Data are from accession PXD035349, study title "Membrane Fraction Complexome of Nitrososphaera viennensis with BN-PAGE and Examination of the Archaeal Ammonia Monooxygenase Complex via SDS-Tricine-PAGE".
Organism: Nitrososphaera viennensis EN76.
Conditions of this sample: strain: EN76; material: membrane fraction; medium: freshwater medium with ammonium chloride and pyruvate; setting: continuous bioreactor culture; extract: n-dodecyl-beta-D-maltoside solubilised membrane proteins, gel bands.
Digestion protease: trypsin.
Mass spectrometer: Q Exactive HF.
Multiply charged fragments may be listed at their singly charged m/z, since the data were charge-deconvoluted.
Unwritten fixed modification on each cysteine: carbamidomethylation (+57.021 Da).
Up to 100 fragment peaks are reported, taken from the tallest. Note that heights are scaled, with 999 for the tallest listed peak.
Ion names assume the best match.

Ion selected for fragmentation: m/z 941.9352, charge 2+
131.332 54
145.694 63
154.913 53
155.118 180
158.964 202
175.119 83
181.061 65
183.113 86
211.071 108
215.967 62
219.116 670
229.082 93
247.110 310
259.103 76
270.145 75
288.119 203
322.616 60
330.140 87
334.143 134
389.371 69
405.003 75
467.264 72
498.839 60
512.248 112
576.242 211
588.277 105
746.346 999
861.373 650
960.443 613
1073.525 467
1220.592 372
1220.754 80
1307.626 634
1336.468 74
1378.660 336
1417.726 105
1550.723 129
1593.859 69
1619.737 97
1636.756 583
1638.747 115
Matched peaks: {"y1": 175.119, "b2-CH4SO": 183.113, "a2": 219.116, "b2": 247.110, "SGN internal": 259.103, "b3-CH4SO": 270.145, "SGNA internal": 330.140, "b3": 334.143, "b6-CH4SO": 512.248, "b6": 576.242, "y4": 588.277, "y6": 746.346, "y7": 861.373, "y8": 960.443, "y9": 1073.525, "y10": 1220.592, "y11": 1307.626, "y12": 1378.660, "y15-NH3": 1619.737, "y15": 1636.756}
Rank 1: M(ox)VSGNASFLVDGTYSYR (99%)
PTMs: oxidation on M1
Theoretical neutral mass: 1881.8567 Da
Error: -0.5 ppm
Bonds covered: 11 of 16
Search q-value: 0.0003
Protein: Water stress and hypersensitive response domain-containing protein (NVIE_027880, A0A060HPK0)
Protein positions: 148-164
Taxon: Nitrososphaera viennensis
Neutral mass: 1881.856 Da
Residues the ladder does not order: M1-V2, G4-N5, G12-T13, Y14-Y16